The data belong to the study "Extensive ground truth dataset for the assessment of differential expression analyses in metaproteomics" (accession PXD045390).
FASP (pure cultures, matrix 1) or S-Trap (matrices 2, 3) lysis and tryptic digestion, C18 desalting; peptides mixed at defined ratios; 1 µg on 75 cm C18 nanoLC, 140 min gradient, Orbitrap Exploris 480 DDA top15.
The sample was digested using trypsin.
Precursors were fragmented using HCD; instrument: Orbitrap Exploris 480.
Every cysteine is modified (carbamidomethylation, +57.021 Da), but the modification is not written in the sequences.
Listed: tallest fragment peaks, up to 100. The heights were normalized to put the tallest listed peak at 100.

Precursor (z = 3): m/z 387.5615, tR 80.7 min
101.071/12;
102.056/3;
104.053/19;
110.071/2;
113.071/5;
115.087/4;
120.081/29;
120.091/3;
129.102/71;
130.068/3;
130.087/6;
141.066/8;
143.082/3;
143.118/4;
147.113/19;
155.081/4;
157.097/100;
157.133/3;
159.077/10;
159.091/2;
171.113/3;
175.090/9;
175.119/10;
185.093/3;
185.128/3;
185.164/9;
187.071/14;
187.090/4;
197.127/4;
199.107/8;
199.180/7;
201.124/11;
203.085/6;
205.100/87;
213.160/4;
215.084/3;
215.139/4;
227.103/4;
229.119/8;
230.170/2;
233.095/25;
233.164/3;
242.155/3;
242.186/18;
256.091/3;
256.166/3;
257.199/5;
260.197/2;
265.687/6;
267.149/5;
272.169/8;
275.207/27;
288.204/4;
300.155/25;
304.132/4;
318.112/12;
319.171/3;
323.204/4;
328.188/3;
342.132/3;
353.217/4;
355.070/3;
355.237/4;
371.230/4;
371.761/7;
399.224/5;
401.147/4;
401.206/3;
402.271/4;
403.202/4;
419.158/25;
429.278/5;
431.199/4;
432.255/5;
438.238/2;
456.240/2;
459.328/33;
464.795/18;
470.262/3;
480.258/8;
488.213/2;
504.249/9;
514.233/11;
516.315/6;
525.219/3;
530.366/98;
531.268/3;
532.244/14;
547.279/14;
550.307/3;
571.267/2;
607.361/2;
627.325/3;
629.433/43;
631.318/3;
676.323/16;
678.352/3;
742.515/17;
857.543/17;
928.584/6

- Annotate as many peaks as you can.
  147.113 -> y1 +K, 275.207 -> y2 +K, 459.328 -> y4 +AL, 230.170 -> y4(2+), 530.366 -> y5 +A, 265.687 -> y5(2+), 629.433 -> y6 +V, 742.515 -> y7 +L, 371.761 -> y7(2+), 857.543 -> y8 +D, 429.278 -> y8(2+), 928.584 -> y9 +A, 464.795 -> y9(2+), 233.095 -> b2 +TM, 304.132 -> b3 +A, 419.158 -> b4 +D, 532.244 -> b5 +L, 631.318 -> b6 +V, 129.102 -> y1-18, 130.087 -> y1-17, 257.199 -> y2-18, 215.084 -> b2-18, 401.147 -> b4-18, 514.233 -> b5-18, 205.100 -> a2, 504.249 -> a5, 115.087 -> AA-28 internal, 143.082 -> AA internal, 143.118 -> VA-28 internal, 157.133 -> AL-28 internal, 159.077 -> AD-28 internal, 171.113 -> VA internal, 175.090 -> MA-28 internal, 185.128 -> AL internal, 185.164 -> LV-28 internal, 187.071 -> AD internal, 201.124 -> DL-28 internal, 203.085 -> MA internal, 213.160 -> LV internal, 229.119 -> DL internal, 242.186 -> LK internal, 256.166 -> AAL internal, 300.155 -> ADL internal, 318.112 -> MAD internal, 328.188 -> DLV internal, 399.224 -> ADLV internal, 104.053 -> immonium M

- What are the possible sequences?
  TMADLVAALKK (almost certain)

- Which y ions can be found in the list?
  y1, y2, y4, y5, y6, y7, y8 and y9.

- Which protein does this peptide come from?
  Conserved hypothetical exported protein (RL4103, Q1MBU1, Rhizobium johnstonii), residues 129 to 139 (shared; other genes: 16).

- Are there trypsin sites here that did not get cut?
  1 left uncut: after K10.